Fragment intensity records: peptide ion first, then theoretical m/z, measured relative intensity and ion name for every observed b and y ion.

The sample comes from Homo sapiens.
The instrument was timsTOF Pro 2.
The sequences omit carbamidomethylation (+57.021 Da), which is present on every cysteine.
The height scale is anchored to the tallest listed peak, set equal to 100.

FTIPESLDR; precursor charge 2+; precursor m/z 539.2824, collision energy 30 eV
{249.123, 7} (b2)
{490.262, 7} (y4)
{619.305, 14} (y5)
{716.357, 100} (y6)
{829.441, 13} (y7)
{930.489, 1} (y8)

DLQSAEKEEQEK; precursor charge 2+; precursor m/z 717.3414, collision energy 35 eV
{229.118, 43} (b2)
{357.177, 52} (b3)
{404.214, 33} (y3)
{444.209, 94} (b4)
{515.246, 39} (b5)
{533.257, 68} (y4)
{644.289, 100} (b6)
{662.299, 81} (y5)
{772.384, 43} (b7)
{790.394, 36} (y6)
{901.426, 61} (b8)
{919.437, 23} (y7)
{990.474, 68} (y8)
{1030.469, 50} (b9)
{1077.506, 61} (y9)
{1158.527, 20} (b10)
{1205.564, 25} (y10)
{1287.570, 46} (b11)

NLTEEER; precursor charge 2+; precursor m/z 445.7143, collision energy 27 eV
{304.162, 59} (y2)
{433.204, 26} (y3)
{562.247, 69} (y4)
{587.267, 26} (b5)
{663.294, 100} (y5)
{776.378, 30} (y6)

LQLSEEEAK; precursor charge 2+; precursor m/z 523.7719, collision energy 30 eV
{242.150, 28} (b2)
{347.193, 21} (y3)
{355.234, 7} (b3)
{476.235, 26} (y4)
{605.278, 15} (y5)
{692.310, 100} (y6)
{700.351, 20} (b6)
{805.394, 90} (y7)
{829.394, 7} (b7)
{933.452, 8} (y8)

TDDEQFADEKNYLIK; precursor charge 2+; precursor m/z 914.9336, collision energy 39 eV
{461.151, 100} (b4)
{589.210, 55} (b5)
{736.278, 34} (b6)
{807.316, 36} (b7)
{907.525, 8} (y7)
{1022.552, 41} (y8)
{1240.657, 51} (y10)

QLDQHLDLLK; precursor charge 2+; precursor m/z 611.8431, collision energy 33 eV
{260.197, 50} (y2)
{373.281, 15} (y3)
{601.392, 31} (y5)
{738.451, 99} (y6)
{850.405, 100} (b7)
{866.509, 47} (y7)
{963.489, 32} (b8)
{981.536, 83} (y8)
{1076.573, 21} (b9)
{1094.620, 35} (y9)

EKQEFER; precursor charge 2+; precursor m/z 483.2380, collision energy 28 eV
{258.145, 11} (b2)
{304.162, 16} (y2)
{386.203, 9} (b3)
{451.230, 21} (y3)
{515.246, 18} (b4)
{580.273, 100} (y4)
{662.314, 17} (b5)
{708.331, 94} (y5)
{791.357, 11} (b6)
{836.426, 8} (y6)

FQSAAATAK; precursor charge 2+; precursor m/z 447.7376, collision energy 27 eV
{218.150, 12} (y2)
{276.134, 14} (b2)
{319.198, 12} (y3)
{363.166, 12} (b3)
{390.235, 16} (y4)
{434.203, 14} (b4)
{461.272, 10} (y5)
{532.309, 31} (y6)
{619.341, 100} (y7)
{677.325, 19} (b7)
{747.400, 36} (y8)
{748.362, 18} (b8)

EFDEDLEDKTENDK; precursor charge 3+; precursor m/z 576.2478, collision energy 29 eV
{262.140, 9} (y2)
{303.640, 19} (y5++)
{367.688, 18} (y6++)
{376.183, 14} (y3)
{392.145, 13} (b3)
{425.201, 24} (y7++)
{489.722, 25} (y8++)
{505.225, 13} (y4)
{546.264, 41} (y9++)
{603.778, 88} (y10++)
{606.273, 25} (y5)
{636.215, 10} (b5)
{668.299, 93} (y11++)
{725.813, 100} (y12++)
{734.368, 15} (y6)
{749.299, 6} (b6)
{799.347, 39} (y13++)
{849.395, 22} (y7)
{978.437, 22} (y8)
{1091.521, 11} (y9)
{1206.548, 6} (y10)

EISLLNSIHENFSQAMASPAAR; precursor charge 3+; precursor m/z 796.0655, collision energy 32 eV
{243.134, 44} (b2)
{414.246, 49} (y4)
{443.250, 48} (b4)
{501.278, 40} (y5)
{572.315, 53} (y6)
{703.356, 78} (y7)
{742.873, 66} (b13++)
{774.393, 31} (y8)
{806.902, 66} (b14++)
{842.420, 99} (b15++)
{902.451, 54} (y9)
{907.941, 87} (b16++)
{943.459, 53} (b17++)
{972.473, 100} (y18++)
{986.975, 71} (b18++)
{989.483, 84} (y10)
{1029.015, 61} (y19++)
{1072.531, 51} (y20++)

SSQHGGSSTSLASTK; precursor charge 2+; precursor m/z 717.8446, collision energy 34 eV
{248.160, 71} (y2)
{335.193, 27} (y3)
{406.230, 62} (y4)
{440.189, 92} (b4)
{497.210, 50} (b5)
{519.314, 13} (y5)
{554.232, 86} (b6)
{641.264, 50} (b7)
{707.393, 49} (y7)
{794.425, 32} (y8)
{829.344, 59} (b9)
{881.457, 74} (y9)
{916.375, 31} (b10)
{938.479, 49} (y10)
{995.500, 100} (y11)
{1100.497, 49} (b12)
{1132.559, 62} (y12)
{1187.529, 17} (b13)
{1288.576, 51} (b14)

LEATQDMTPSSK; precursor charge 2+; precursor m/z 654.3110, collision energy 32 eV
{243.134, 29} (b2)
{314.171, 35} (b3)
{321.177, 35} (y3)
{415.219, 38} (b4)
{418.230, 56} (y4)
{519.277, 39} (y5)
{543.277, 22} (b5)
{650.318, 41} (y6)
{658.304, 13} (b6)
{765.345, 100} (y7)
{789.345, 10} (b7)
{890.392, 9} (b8)
{893.403, 71} (y8)
{987.445, 10} (b9)
{994.451, 56} (y9)
{1065.488, 41} (y10)
{1074.477, 22} (b10)
{1194.531, 28} (y11)

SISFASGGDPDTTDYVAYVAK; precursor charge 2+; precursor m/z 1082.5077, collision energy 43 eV
{317.218, 95} (y3)
{435.224, 94} (b4)
{480.282, 83} (y4)
{506.261, 28} (b5)
{551.319, 71} (y5)
{650.314, 13} (b7)
{707.336, 99} (b8)
{813.451, 87} (y7)
{822.363, 53} (b9)
{928.477, 100} (y8)
{1029.525, 58} (y9)
{1236.538, 68} (b13)
{1245.600, 49} (y11)
{1342.652, 17} (y12)
{1514.701, 29} (y14)